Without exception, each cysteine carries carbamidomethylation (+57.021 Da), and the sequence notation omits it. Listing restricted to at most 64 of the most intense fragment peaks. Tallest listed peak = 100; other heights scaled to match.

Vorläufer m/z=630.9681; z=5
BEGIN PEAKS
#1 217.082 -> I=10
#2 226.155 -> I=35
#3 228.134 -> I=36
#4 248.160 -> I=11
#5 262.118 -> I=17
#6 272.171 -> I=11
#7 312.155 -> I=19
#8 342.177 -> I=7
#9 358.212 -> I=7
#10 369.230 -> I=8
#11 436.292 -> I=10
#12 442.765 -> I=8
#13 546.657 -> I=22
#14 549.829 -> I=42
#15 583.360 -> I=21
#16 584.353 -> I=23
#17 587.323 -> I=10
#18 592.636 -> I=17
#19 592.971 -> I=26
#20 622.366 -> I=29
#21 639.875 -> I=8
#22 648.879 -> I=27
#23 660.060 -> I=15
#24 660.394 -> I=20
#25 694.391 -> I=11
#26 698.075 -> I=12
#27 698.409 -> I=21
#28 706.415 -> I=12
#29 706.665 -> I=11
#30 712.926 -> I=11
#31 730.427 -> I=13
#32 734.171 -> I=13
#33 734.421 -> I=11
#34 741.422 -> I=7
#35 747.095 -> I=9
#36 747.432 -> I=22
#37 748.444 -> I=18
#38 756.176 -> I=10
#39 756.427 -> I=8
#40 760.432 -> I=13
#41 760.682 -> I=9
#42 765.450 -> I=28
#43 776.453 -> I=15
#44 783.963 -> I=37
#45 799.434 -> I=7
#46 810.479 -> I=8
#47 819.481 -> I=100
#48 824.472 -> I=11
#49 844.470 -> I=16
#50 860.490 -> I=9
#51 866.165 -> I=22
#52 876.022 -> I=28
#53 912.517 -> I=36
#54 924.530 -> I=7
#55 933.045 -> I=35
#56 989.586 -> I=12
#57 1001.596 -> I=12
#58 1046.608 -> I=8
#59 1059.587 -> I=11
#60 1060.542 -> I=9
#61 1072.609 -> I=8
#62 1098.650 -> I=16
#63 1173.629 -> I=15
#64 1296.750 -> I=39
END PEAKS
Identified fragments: 248.160 (y(2)) | 776.453 (y(7)) | 1001.596 (y(9)) | 1098.650 (y(10)) | 549.829 (y(10)^2) | 1296.750 (y(12)) | 648.879 (y(12)^2) | 712.926 (y(13)^2) | 748.444 (y(14)^2) | 783.963 (y(15)^2) | 819.481 (y(16)^2) | 546.657 (y(16)^3) | 876.022 (y(17)^2) | 584.353 (y(17)^3) | 933.045 (y(18)^2) | 622.366 (y(18)^3) | 989.586 (y(19)^2) | 660.060 (y(19)^3) | 1046.608 (y(20)^2) | 698.075 (y(20)^3) | 747.095 (y(21)^3) | 866.165 (y(24)^3) | 765.450 (b(7)) | 912.517 (b(8)) | 1059.587 (b(9)) | 1173.629 (b(10)) | 587.323 (b(10)^2) | 639.875 (y(12)-H2O^2) | 810.479 (y(16)-H2O^2) | 924.530 (y(18)-NH3^2) | 312.155 (b(3)-H2O) | 747.432 (b(7)-H2O) | 217.082 (SE internal) | 226.155 (PK internal) | 228.134 (NL internal) | 262.118 (FN internal) | 342.177 (NLN internal) | 358.212 (PIF internal) | 436.292 (PKPI internal) | 583.360 (PKPIF internal) | 730.427 (PKPIFF internal) | 660.394 (y(19)^3+i) | 698.409 (y(20)^3+i)
Candidate: LSEPKPIFFNLNIAAAKPTPPKSQVTLTK
ID confidence: 0.99
Modified residues: none | Theoretical neutral mass: 3149.7853 Da | From protein: Protein SON (SON, P18583) | Residues: 2145-2173

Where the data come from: The specimen is from Homo sapiens. Experimental condition: strain: HEK293T; material: cells. The digesting enzyme was trypsin. Method used for fragmentation: HCD.